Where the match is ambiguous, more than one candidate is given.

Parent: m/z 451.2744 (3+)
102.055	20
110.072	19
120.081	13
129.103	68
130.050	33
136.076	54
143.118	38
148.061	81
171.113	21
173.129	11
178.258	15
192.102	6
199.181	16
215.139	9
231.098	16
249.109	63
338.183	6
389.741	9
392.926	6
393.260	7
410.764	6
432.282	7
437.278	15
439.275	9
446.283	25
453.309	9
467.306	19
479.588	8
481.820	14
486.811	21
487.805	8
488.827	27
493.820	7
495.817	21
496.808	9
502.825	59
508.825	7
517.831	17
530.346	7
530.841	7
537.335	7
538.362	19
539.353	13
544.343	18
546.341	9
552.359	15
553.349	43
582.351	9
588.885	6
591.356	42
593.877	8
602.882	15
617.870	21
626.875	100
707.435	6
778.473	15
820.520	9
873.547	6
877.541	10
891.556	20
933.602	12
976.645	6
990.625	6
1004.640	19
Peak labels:
102.055 E immonium
120.081 F immonium
130.050 y1-H2O
143.118 a2
148.061 y1
171.113 b2
215.139 int(IT)
231.098 y2-H2O
249.109 y2
439.275 b7++
486.811 b8-H2O++
495.817 b8++
552.359 b9++
582.351 y9-H2O++
591.356 y9++
593.877 b10-H2O++
602.882 b10++
617.870 y10-H2O++
626.875 y10++
877.541 b7
990.625 b8
Match: VAFRKFKLITE
Probability: 99%
Mods: none; Calculated mass: 1350.8024 Da; Precursor mass error: -0.7 ppm; Cleavages seen: 6 of 10; From protein: Small ribosomal subunit protein eS1 (RPS3A, P61247); Taxon: Homo sapiens; Measured neutral mass: 1350.801 Da; Residues the ladder does not order: F3-K7

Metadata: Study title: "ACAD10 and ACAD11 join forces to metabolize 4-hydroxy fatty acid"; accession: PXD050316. Sample origin: Homo sapiens. Conditions of this sample: material: cell lysate affinity pull-down; extract: anti-HA pull-down. Proteolysis was carried out with Glu-C. MS/MS on Orbitrap Fusion Lumos, fragmentation by HCD.